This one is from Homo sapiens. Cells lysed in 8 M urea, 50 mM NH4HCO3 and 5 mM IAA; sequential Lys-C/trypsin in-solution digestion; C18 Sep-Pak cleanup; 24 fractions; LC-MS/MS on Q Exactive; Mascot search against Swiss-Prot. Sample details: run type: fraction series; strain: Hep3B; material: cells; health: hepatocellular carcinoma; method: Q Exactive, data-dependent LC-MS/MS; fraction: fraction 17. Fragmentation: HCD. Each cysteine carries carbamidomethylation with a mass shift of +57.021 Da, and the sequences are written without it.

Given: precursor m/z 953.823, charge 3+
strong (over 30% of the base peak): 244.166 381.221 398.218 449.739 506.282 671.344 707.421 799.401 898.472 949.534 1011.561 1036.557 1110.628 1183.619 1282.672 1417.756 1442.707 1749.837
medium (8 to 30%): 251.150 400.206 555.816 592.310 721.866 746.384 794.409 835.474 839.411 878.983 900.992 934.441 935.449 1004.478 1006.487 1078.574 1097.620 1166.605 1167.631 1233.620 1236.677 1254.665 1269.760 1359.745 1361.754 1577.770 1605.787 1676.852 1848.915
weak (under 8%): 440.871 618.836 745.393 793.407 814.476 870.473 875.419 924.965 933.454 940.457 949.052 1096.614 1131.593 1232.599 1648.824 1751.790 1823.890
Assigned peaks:
- 244.166: y2
- 381.221: y3
- 707.421: y7
- 835.474: y8
- 949.534: y9
- 1036.557: y10
- 1183.619: y11
- 592.310: y11²⁺
- 1282.672: y12
- 1442.707: y13
- 721.866: y13²⁺
- 1605.787: y14
- 1749.837: y16
- 875.419: y16²⁺
- 1848.915: y17
- 924.965: y17²⁺
- 671.344: b6
- 799.401: b7
- 400.206: b7²⁺
- 898.472: b8
- 449.739: b8²⁺
- 1011.561: b9
- 506.282: b9²⁺
- 1110.628: b10
- 555.816: b10²⁺
- 1167.631: b11
- 1254.665: b12
- 1417.756: b13
- 1577.770: b14
- 1676.852: b15
- 1823.890: b16
- 1166.605: y11-NH3
- 1236.677: b12-H2O
- 618.836: b12-H2O²⁺
- 1004.478: b18-NH3²⁺
- 870.473: a8
Best hit: RQTVADQVLVGSYCVFSNQGGLVHPK (confidence 0.99)
Modified residues: only the fixed ones
Cleavages seen: 16 of 25
Protein: Eukaryotic translation initiation factor 6 (EIF6, P56537)
Measured neutral mass: 2858.447 Da
Order not fixed by the main ion series: R1-D6, G20-V23, P25-K26